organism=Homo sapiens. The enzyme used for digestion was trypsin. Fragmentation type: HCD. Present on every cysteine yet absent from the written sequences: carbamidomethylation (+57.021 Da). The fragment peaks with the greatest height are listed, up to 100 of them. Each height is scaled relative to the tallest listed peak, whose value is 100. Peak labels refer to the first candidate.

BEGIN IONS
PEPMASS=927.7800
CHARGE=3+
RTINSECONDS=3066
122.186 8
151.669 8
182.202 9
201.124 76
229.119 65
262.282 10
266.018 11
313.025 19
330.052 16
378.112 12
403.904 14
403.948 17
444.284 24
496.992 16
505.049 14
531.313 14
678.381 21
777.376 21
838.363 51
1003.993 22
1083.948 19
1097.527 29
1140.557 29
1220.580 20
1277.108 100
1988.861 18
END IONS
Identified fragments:
ion	m/z
y4	444.284
y5	531.313
y6	678.381
y18 2+	1003.993
y21 2+	1140.557
y24 2+	1277.108
b2	229.119
a2	201.124
Plausible peptides:
1) VEDGTSSVTVLSHEEDAM[Oxidation]SLFSPSIK: uncertain
Measured neutral mass: 2780.318 Da